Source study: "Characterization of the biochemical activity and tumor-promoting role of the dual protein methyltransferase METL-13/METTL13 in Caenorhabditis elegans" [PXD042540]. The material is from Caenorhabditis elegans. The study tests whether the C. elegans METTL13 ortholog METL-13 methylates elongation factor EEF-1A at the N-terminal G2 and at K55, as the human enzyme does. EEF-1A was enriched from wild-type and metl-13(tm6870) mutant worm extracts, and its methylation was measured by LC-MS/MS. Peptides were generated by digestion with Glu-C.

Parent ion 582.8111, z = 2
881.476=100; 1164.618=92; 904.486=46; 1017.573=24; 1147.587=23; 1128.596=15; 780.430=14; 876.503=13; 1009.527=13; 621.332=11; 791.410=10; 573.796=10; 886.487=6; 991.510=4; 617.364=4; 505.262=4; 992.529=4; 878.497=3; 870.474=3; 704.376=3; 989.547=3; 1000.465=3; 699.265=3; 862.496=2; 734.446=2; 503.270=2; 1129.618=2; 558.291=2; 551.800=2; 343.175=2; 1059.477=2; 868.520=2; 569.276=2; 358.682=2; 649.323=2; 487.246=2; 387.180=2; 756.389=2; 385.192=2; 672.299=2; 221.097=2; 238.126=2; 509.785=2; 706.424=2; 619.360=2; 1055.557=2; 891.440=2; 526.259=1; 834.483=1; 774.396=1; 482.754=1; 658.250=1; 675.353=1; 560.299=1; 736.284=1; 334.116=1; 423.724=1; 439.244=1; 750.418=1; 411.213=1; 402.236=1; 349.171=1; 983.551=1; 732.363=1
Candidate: [Acetyl]-IQTYRSLLE [90%]
Mods: acetylation on the N-terminus
Error: -9.4 ppm
Cleavages seen: 8 of 8
Neutral mass: 1163.608 Da
Order not shown by the fragments: none
Annotation:
881.476=100 = y7; 1164.618=92 = ?; 904.486=46 = b7; 1017.573=24 = b8; 1147.587=23 = ?; 1128.596=15 = ?; 780.430=14 = y6; 876.503=13 = a7; 1009.527=13 = y8; 621.332=11 = ?; 791.410=10 = b6; 573.796=10 = ?; 886.487=6 = b7-H2O; 991.510=4 = y8-H2O; 617.364=4 = y5; 505.262=4 = y8 2+; 992.529=4 = ?; 878.497=3 = ?; 870.474=3 = ?; 704.376=3 = b5; 989.547=3 = ?; 1000.465=3 = ?; 699.265=3 = ?; 862.496=2 = ?; 734.446=2 = ?; 503.270=2 = ?; 1129.618=2 = ?; 558.291=2 = ?; 551.800=2 = ?; 343.175=2 = ?; 1059.477=2 = ?; 868.520=2 = ?; 569.276=2 = ?; 358.682=2 = ?; 649.323=2 = ?; 487.246=2 = ?; 387.180=2 = ?; 756.389=2 = ?; 385.192=2 = ?; 672.299=2 = ?; 221.097=2 = ?; 238.126=2 = ?; 509.785=2 = ?; 706.424=2 = ?; 619.360=2 = ?; 1055.557=2 = ?; 891.440=2 = ?; 526.259=1 = ?; 834.483=1 = ?; 774.396=1 = ?; 482.754=1 = ?; 658.250=1 = ?; 675.353=1 = ?; 560.299=1 = ?; 736.284=1 = ?; 334.116=1 = ?; 423.724=1 = ?; 439.244=1 = ?; 750.418=1 = ?; 411.213=1 = ?; 402.236=1 = ?; 349.171=1 = ?; 983.551=1 = ?; 732.363=1 = ?